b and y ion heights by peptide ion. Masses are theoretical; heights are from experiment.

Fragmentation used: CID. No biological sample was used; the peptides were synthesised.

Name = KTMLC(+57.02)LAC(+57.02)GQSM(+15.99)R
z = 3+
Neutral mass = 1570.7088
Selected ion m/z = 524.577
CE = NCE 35
m/z	intensidade	atribuição
161.581	1	y2++
175.119	6	y1
181.099	1	b3++
205.097	1	y3++
230.150	2	b2
237.641	1	b4++
269.126	3	y4++
297.637	12	y5++
317.656	6	b5++
322.154	13	y2
361.190	7	b3
374.198	21	b6++
377.652	73	y6++
409.717	100	b7++
413.171	21	y7++
469.713	30	y8++
474.274	26	b4
489.732	64	b8++
518.243	11	b9++
537.245	22	y4
582.272	36	b10++
594.266	83	y5
606.270	12	y10++
625.788	14	b11++
634.305	33	b5
671.790	6	y11++
699.306	10	b12++
722.314	6	y12++
747.389	37	b6
754.297	82	y6
818.426	48	b7
825.334	14	y7
938.418	2	y8
978.457	9	b8
1035.478	3	b9
1163.537	1	b10

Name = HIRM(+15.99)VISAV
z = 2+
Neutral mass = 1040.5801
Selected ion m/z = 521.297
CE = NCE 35
m/z	intensidade	atribuição
189.123	4	y2
251.150	7	b2
276.155	5	y3
327.181	6	b5++
383.723	32	b6++
389.239	3	y4
396.226	1	y7++
407.251	3	b3
427.239	38	b7++
452.768	1	y8++
462.758	100	b8++
554.287	1	b4
635.343	1	y6
653.355	8	b5
766.439	17	b6
791.444	14	y7
853.471	3	b7
904.528	4	y8
924.508	2	b8

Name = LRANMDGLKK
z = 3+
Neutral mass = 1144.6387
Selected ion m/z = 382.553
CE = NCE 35
m/z	intensidade	atribuição
138.108	3	y2++
147.113	25	y1
171.118	9	b3++
194.650	6	y3++
223.160	92	y4++
228.140	7	b4++
270.192	14	b2
275.208	20	y2
280.674	14	y5++
293.660	8	b5++
341.230	9	b3
346.194	25	y6++
351.174	40	b6++
388.292	6	y3
403.215	5	y7++
436.226	10	b8++
438.734	16	y8++
445.313	100	y4
455.272	81	b4
500.274	42	b9++
516.785	35	y9++
560.340	57	y5
586.313	19	b5
691.381	3	y6
701.340	33	b6
758.361	5	b7
871.445	10	b8
876.461	1	y8

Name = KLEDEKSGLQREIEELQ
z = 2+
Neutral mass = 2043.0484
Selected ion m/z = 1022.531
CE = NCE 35
m/z	intensidade	atribuição
371.229	1	b3
389.203	1	y3
444.227	1	b8++
486.256	8	b4
518.246	1	y4
564.798	1	b10++
579.312	1	y9++
615.298	3	b5
631.330	1	y5
651.338	1	y11++
707.370	2	b12++
715.386	1	y12++
743.393	6	b6
760.372	1	y6
763.912	4	b13++
779.907	1	y13++
828.434	11	b14++
830.425	1	b7
837.421	1	y14++
887.447	1	b8
892.955	36	b15++
901.942	3	y15++
916.473	5	y7
949.497	100	b16++
958.484	9	y16++
1000.531	4	b9
1044.532	3	y8
1128.589	3	b10
1157.616	2	y9
1214.638	8	y10
1284.691	4	b11
1301.670	15	y11
1413.733	3	b12
1429.765	7	y12
1526.817	4	b13
1558.807	13	y13
1655.860	2	b14
1673.834	3	y14
1784.902	1	b15
1802.877	1	y15
1897.987	1	b16
1915.961	1	y16

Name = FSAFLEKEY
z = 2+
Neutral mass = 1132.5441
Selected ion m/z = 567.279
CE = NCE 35
m/z	intensidade	atribuição
182.081	27	y1
235.108	22	b2
306.145	17	b3
311.124	6	y2
341.176	1	y5++
412.221	1	b7++
414.711	1	y6++
439.219	34	y3
450.229	7	y7++
453.213	17	b4
476.742	29	b8++
493.745	1	y8++
681.345	78	y5
695.340	19	b6
823.435	20	b7
828.414	56	y6
899.451	65	y7
952.477	100	b8
986.483	10	y8

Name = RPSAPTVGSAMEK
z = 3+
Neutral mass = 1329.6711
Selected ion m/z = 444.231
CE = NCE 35
m/z	intensidade	atribuição
147.113	5	y1
171.100	3	b3++
204.102	1	y3++
239.620	1	y4++
254.161	4	b2
255.145	3	b5++
276.155	3	y2
283.136	6	y5++
305.669	14	b6++
311.647	9	y6++
341.193	8	b3
355.203	46	b7++
361.181	21	y7++
383.714	17	b8++
407.196	14	y3
412.230	28	b4
427.230	18	b9++
460.231	6	y9++
462.749	5	b10++
478.233	7	y4
509.283	2	b5
528.269	5	b11++
539.266	2	y11++
565.265	19	y5
587.792	3	y12++
610.331	23	b6
622.286	100	y6
709.399	5	b7
721.355	9	y7
766.421	1	b8
822.403	1	y8
853.453	1	b9
924.490	1	b10
1055.530	1	b11

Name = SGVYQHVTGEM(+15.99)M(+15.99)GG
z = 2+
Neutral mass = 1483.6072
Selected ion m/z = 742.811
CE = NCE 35
m/z	intensidade	atribuição
244.129	2	b3
280.096	12	y3
386.193	1	b7++
407.193	3	b4
427.132	37	y4
436.717	1	b8++
465.227	1	b9++
475.689	1	y9++
529.749	1	b10++
535.251	5	b5
556.174	5	y5
603.266	19	b11++
613.196	58	y6
621.250	24	y11++
670.784	6	y12++
672.310	11	b6
676.784	52	b12++
699.295	2	y13++
705.295	28	b13++
714.243	37	y7
771.378	46	b7
813.312	9	y8
872.426	100	b8
929.448	15	b9
950.371	19	y9
1058.490	65	b10
1078.429	9	y10
1205.526	27	b11
1241.493	8	y11
1340.561	1	y12
1352.561	1	b12

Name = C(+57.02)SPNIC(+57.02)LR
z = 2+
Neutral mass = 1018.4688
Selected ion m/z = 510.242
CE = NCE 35
m/z	intensidade	atribuição
175.119	4	y1
248.070	26	b2
281.163	1	y4++
288.203	3	y2
338.184	1	y5++
345.123	1	b3
386.710	39	y6++
430.226	2	y7++
448.234	19	y3
459.166	2	b4
561.318	5	y4
572.250	7	b5
675.361	3	y5
732.280	1	b6
772.413	100	y6
845.364	2	b7
859.445	1	y7

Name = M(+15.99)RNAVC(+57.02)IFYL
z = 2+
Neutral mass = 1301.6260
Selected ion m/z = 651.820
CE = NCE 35
m/z	intensidade	atribuição
294.650	1	b5++
295.165	21	y2
304.144	1	b2
418.187	1	b3
431.207	4	b7++
442.234	12	y3
489.224	2	b4
504.741	23	b8++
555.318	5	y4
586.273	100	b9++
588.292	18	b5
715.348	10	y5
748.323	6	b6
814.417	1	y6
861.407	29	b7
885.454	1	y7
999.497	1	y8
1008.475	40	b8
1171.539	1	b9

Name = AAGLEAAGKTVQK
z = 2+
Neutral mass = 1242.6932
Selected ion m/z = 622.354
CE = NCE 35
m/z	intensidade	atribuição
200.103	10	b3
275.171	8	y2
313.187	9	b4
330.706	1	y6++
366.224	1	y7++
374.240	7	y3
385.214	1	b9++
401.743	5	y8++
435.738	1	b10++
442.230	15	b5
466.264	11	y9++
475.287	32	y4
485.272	8	b11++
513.267	20	b6
522.806	20	y10++
549.301	2	b12++
584.304	18	b7
586.835	15	y12++
603.382	13	y5
641.325	6	b8
660.404	87	y6
731.441	77	y7
769.420	12	b9
802.478	100	y8
870.468	11	b10
931.521	81	y9
969.536	25	b11
1044.605	3	y10
1097.595	30	b12
1101.626	6	y11
1172.663	1	y12

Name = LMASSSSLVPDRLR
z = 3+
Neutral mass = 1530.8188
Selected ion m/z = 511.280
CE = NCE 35
m/z	intensidade	atribuição
175.119	1	y1
222.656	1	y3++
245.132	7	b2
280.169	1	y4++
288.203	1	y2
316.169	1	b3
328.696	1	y5++
378.230	1	y6++
403.201	1	b4
434.772	3	y7++
444.304	2	y3
478.288	3	y8++
490.233	6	b5
521.804	4	y9++
559.331	1	y4
565.320	7	y10++
577.265	1	b6
608.836	14	y11++
644.354	100	y12++
656.384	1	y5
664.297	1	b7
679.361	1	b13++
709.875	6	y13++
755.452	1	y6
777.381	1	b8
868.536	1	y7
876.450	1	b9
955.568	1	y8
973.502	1	b10
1088.529	1	b11

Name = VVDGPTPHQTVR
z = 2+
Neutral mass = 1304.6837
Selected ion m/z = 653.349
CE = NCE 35
m/z	intensidade	atribuição
199.144	1	b2
274.187	2	y2
314.171	1	b3
369.206	12	y6++
371.193	2	b4
375.235	5	y3
402.206	1	b8++
419.730	1	y7++
466.235	1	b9++
468.245	5	b5
468.257	5	y8++
496.767	100	y9++
503.294	8	y4
554.281	47	y10++
566.293	1	b11++
569.293	3	b6
603.815	9	y11++
640.353	4	y5
666.346	1	b7
737.405	41	y6
803.405	5	b8
838.453	3	y7
931.463	4	b9
935.506	12	y8
992.527	7	y9
1032.511	1	b10
1107.554	12	y10
1131.579	4	b11